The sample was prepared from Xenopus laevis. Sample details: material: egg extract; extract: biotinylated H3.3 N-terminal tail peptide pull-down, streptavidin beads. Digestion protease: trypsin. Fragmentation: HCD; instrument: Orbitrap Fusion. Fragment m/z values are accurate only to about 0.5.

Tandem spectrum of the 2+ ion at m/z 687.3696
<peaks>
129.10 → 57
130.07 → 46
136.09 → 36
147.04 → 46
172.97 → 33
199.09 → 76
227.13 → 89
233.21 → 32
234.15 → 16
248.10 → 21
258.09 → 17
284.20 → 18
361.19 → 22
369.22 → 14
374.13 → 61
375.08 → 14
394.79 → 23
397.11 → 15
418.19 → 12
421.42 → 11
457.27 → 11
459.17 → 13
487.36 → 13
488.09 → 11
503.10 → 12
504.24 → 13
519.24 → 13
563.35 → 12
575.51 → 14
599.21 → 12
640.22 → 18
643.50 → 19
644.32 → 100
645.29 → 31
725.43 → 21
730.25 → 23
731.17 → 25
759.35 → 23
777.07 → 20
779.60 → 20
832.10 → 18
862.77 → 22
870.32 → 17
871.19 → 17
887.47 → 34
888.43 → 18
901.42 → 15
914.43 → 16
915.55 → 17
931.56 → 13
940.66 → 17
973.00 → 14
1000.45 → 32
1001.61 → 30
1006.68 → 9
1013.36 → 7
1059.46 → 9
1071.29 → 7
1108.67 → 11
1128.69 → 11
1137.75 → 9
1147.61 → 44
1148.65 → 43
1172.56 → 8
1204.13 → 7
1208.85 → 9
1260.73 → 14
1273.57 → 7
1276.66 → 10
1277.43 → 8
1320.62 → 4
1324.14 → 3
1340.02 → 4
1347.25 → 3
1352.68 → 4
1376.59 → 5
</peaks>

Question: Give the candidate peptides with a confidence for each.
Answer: PEFLQDPSVLTK
Confidence: 99%

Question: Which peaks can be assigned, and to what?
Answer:
129.10  y1-H2O
147.04  y1
199.09  a2
227.13  b2
248.10  y2
361.19  y3
374.13  b3
375.08  b3 M+1
459.17  a4
644.32  y6
645.29  y6 M+1
730.25  b6
759.35  y7
887.47  y8
888.43  y8 M+1
914.43  b8
1000.45  y9
1013.36  b9
1147.61  y10
1276.66  y11

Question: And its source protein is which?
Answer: Lamina associated protein 2-beta isoform (tmpo.L, O73766), residues 2 to 13; number of other genes with the same peptide: 5.

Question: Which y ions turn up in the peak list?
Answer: y1, y2, y3, y6, y7, y8, y9, y10 and y11.

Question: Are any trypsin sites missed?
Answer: It has none.